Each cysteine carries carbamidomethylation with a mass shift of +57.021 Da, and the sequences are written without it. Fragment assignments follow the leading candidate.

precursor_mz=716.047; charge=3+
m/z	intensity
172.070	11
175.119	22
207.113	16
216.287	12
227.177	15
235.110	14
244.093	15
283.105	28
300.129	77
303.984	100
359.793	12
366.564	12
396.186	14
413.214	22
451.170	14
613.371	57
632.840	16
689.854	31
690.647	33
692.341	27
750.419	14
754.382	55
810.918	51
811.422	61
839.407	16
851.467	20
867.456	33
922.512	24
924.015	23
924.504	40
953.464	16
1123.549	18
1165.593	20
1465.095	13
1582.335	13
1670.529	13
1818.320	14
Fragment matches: 175.119 -> y1 +R, 613.371 -> y5, 750.419 -> y6 +H, 851.467 -> y7 +T, 922.512 -> y8 +A, 1165.593 -> y10 +NE, 632.840 -> y11++ +V, 689.854 -> y12++ +N, 754.382 -> y13++ +E, 810.918 -> y14++ +I, 867.456 -> y15++ +L, 924.015 -> y16++ +L, 172.070 -> b2 +NG, 300.129 -> b3 +Q, 413.214 -> b4 +L, 283.105 -> b3-NH3, 396.186 -> b4-NH3, 227.177 -> int(LL), 244.093 -> int(EN), 811.422 -> y14++ M+1
Top hit: NGQLLIENVNEATHPELVR
ID confidence: 0.99
Modifications: none; Chemical formula: C92H152N28O31; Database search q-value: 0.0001; From protein: Protein ABHD8 (abhd8b, A0AC58GRN4); Taxon: Danio rerio; Stretches of unproven order: N1-G2, N10-E11, P15-V18

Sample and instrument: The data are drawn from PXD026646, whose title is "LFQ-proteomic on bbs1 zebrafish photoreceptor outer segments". Sample organism: Danio rerio. Recorded for this sample: material: photoreceptor outer segments (retina); genotype: bbs1 knockout; time: adult, 5 months; extract: sucrose gradient enriched outer segments. Protein digestion was performed with trypsin. Fragmentation by HCD; spectra measured on Q Exactive HF.